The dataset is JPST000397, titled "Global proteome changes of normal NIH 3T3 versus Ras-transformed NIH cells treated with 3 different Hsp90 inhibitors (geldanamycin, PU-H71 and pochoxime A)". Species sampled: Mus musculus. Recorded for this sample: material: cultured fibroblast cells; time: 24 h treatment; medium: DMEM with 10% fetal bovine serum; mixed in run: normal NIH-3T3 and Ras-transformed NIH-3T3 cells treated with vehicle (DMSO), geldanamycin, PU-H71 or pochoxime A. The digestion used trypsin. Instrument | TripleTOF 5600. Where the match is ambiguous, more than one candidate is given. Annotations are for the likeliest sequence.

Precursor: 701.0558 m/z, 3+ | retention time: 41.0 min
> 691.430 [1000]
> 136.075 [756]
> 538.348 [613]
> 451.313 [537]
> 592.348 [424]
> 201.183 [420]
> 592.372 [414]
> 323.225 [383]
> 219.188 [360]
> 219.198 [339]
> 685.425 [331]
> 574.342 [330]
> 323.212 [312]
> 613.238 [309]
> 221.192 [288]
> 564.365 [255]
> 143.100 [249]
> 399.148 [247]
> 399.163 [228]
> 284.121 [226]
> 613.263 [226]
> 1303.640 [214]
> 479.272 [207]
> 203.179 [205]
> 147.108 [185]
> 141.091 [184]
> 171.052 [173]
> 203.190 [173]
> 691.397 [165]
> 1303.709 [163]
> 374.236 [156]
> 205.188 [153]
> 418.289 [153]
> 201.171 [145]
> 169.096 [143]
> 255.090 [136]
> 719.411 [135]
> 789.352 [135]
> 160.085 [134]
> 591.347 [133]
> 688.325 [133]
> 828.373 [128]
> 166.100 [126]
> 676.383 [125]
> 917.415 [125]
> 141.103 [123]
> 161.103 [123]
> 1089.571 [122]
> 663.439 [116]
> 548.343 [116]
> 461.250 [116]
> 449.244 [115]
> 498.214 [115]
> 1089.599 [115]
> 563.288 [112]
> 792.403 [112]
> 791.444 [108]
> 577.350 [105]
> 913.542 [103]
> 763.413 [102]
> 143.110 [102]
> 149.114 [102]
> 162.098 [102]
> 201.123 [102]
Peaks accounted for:
b4	691.430
y2	538.348
y1	451.313
b3	592.372
y3	685.425
b3-H2O	574.342
a3	564.365
int PADD	399.148
int PAD	284.121
b2	479.272
b8	1089.571
y5	913.542
Proposed sequence: [iTRAQ8plex]-SSLVPADDVDIFSK[iTRAQ8plex], probability 99%
Modified residues: an iTRAQ 8-plex tag on the N-terminus and an iTRAQ 8-plex tag on K14; Theoretical neutral mass: 2100.1564 Da; Precursor mass error: -5.2 ppm; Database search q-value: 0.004; Neutral mass: 2100.146 Da